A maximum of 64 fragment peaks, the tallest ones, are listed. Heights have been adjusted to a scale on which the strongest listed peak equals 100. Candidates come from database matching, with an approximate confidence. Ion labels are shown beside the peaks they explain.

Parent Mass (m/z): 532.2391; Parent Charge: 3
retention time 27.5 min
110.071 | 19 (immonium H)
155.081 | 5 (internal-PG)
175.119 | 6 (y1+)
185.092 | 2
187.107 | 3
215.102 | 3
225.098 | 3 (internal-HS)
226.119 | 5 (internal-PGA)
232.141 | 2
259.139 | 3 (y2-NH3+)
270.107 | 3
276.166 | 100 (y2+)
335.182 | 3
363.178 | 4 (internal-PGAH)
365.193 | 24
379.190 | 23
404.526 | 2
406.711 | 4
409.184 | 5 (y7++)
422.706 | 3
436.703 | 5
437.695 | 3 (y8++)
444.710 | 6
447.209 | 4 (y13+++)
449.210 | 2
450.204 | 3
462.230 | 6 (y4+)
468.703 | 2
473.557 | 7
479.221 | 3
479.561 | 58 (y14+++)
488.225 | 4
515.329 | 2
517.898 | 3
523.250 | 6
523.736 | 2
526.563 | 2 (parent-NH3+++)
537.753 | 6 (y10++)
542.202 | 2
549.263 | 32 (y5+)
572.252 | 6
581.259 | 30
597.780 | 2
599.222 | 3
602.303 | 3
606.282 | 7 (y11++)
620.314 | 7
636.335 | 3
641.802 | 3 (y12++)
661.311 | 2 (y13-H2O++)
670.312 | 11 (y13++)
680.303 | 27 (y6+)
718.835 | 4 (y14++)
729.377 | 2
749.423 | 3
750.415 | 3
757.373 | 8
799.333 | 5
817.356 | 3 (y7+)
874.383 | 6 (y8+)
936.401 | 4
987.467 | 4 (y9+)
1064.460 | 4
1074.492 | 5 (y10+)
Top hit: (+43.01)-DPGAHSLGHMSADTR, firm
PTMs: carbamylation on the N-terminus
Theoretical neutral mass: 1593.6954 Da
Explained intensity: 62%
Bond coverage: 13 of 14
From protein: Transcription factor 20 (TCF20, Q9UGU0)
Location: 879-893
Taxon: Homo sapiens
Measured neutral mass: 1593.695 Da
Residues the ladder does not order: A12-D13

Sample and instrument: This sample is of Homo sapiens origin. Proteins were digested with trypsin. The method of fragmentation was HCD.